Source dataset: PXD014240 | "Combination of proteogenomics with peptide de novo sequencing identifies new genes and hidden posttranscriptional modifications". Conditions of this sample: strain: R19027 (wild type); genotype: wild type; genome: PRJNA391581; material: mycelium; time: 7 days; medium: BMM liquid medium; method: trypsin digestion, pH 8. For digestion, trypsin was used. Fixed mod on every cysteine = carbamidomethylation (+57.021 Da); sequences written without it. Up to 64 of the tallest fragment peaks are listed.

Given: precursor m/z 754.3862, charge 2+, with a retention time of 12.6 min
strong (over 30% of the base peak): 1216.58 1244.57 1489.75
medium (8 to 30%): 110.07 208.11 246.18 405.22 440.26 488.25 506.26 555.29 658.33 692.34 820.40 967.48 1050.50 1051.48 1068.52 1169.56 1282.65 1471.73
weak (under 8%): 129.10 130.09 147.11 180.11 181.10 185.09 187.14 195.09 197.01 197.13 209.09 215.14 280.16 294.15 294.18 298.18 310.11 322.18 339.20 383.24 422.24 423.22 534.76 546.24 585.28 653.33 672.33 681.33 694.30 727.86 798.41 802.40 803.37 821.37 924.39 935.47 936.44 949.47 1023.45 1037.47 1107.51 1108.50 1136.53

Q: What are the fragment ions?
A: 147.11 (y1 +K) | 246.18 (y2 +V) | 383.24 (y3 +H) | 440.26 (y4 +G) | 555.29 (y5 +D) | 692.34 (y6 +H) | 820.40 (y7 +Q) | 967.48 (y8 +F) | 1169.56 (y10 +TT) | 585.28 (y10^2+) | 1282.65 (y11 +L) | 339.20 (b3 +QPL) | 534.76 (b9^2+) | 681.33 (b12^2+ +GHV) | 129.10 (y1-18) | 130.09 (y1-17) | 802.40 (y7-18) | 803.37 (y7-17) | 208.11 (b2-18) | 209.09 (b2-17) | 322.18 (b3-17) | 422.24 (b4-18) | 423.22 (b4-17) | 798.41 (b7-18) | 935.47 (b8-18) | 1050.50 (b9-18) | 1051.48 (b9-17) | 1107.51 (b10-18) | 1108.50 (b10-17) | 672.33 (b12-18^2+) | 187.14 (internal LT-28) | 195.09 (internal GH) | 197.13 (internal LT-18) | 215.14 (internal LT) | 310.11 (internal HDG) | 110.07 (imm H)

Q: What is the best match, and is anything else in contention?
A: QPLTTFQHDGHVK (prob. 0.99)

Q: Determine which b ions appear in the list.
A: b3, b9 and b12.

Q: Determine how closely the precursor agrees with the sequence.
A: Taking 754.3862 as the calculated m/z, the error equals -0.1 ppm.

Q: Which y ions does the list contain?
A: y1, y2, y3, y4, y5, y6, y7, y8, y10 and y11.

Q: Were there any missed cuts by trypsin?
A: No, none.